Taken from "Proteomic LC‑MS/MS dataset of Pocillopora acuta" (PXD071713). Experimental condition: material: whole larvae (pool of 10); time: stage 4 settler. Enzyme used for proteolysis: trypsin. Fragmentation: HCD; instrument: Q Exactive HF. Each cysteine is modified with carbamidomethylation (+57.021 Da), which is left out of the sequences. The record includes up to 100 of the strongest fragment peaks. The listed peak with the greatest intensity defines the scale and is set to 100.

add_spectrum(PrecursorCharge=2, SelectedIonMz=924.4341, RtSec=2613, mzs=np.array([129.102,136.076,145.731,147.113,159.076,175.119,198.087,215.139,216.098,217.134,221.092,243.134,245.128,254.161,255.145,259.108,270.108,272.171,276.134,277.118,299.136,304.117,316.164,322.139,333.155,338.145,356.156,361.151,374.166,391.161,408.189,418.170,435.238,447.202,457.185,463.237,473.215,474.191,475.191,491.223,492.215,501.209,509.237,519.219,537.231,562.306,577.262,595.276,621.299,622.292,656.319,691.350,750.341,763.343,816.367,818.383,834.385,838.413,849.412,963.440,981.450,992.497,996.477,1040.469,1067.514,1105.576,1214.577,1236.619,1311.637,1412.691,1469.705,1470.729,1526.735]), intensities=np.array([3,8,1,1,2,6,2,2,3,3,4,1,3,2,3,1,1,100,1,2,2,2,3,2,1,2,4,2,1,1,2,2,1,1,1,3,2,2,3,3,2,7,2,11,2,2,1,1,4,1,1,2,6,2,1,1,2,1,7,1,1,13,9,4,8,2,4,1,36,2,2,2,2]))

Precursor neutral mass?
With 1.00728 as the proton mass, (m/z − 1.00728) × 2 = 1846.854 Da.

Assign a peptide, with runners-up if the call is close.
YGTGGTPFAFVEFSDPR, probability 99%

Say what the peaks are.
175.119: y1 | 272.171: y2 | 621.299: y5 | 750.341: y6 | 849.412: y7 | 996.477: y8 | 1067.514: y9 | 1214.577: y10 | 1311.637: y11 | 656.319: y11++ | 1412.691: y12 | 1469.705: y13 | 1526.735: y14 | 221.092: b2 | 322.139: b3 | 537.231: b6 | 254.161: y2-H2O | 255.145: y2-NH3 | 361.151: b4-H2O | 418.170: b5-H2O | 519.219: b6-H2O | 763.343: b8-H2O | 834.385: b9-H2O | 981.450: b10-H2O | 509.237: a6 | 159.076: int(GT) | 198.087: int(GTG-H2O) | 216.098: int(GTG) | 217.134: int(PF-CO) | 245.128: int(PF) | 259.108: int(EF-H2O) | 277.118: int(EF) | 316.164: int(PFA) | 463.237: int(PFAF) | 562.306: int(PFAFV) | 691.350: int(PFAFVE) | 136.076: Imm-Y

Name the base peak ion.
m/z 272.171 represents y2, namely the last 2 residues (PR), charge 1+.

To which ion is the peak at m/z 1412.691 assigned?
The peak at m/z 1412.691 is y12: the last 12 residues (TPFAFVEFSDPR), charge 1+.

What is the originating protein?
RRM domain-containing protein (pdam_00003692, A0A3M6UEI9, Pocillopora damicornis), residues 46 to 62 (not unique: other genes encoding it, 1).

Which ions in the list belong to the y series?
y1, y2, y5, y6, y7, y8, y9, y10, y11, y12, y13 and y14.